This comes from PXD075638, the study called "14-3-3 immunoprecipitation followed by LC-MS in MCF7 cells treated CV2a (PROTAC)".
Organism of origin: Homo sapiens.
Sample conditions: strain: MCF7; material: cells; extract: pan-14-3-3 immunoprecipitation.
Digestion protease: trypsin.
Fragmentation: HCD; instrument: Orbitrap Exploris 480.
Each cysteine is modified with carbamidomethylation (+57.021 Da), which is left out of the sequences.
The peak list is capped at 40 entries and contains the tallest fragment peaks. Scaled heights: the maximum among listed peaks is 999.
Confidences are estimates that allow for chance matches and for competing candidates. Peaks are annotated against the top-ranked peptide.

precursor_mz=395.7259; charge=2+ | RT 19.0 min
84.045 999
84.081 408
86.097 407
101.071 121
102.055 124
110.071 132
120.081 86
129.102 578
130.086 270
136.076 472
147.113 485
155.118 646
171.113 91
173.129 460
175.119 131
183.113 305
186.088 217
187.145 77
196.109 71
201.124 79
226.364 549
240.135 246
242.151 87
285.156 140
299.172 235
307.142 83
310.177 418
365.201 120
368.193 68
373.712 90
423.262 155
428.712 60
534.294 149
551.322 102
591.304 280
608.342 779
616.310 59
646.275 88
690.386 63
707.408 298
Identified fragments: 147.11 y1; 310.18 y2; 423.26 y3; 551.32 y4; 608.34 y5; 707.41 y6; 183.11 b2; 240.14 b3; 368.19 b4; 129.10 y1-H2O; 130.09 y1-NH3; 534.29 y4-NH3; 690.39 y6-NH3; 155.12 a2; 186.09 int GQ; 242.15 int QL; 285.16 int VGQ; 299.17 int GQL; 84.05 Q-NH3 immonium; 84.08 K-NH3 immonium; 86.10 L/I immonium; 101.07 Q immonium; 136.08 Y immonium
Likeliest peptide: T(-h2o)VGQLYK
Certainty: probable, 90%
Mods: dehydration on T1; Formula: C37H59N9O10; Calculated mass: 789.4385 Da; Precursor mass error: -1.6 ppm; Share of listed intensity explained: 75%; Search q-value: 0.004; Measured neutral mass: 789.437 Da; Order taken from the database: none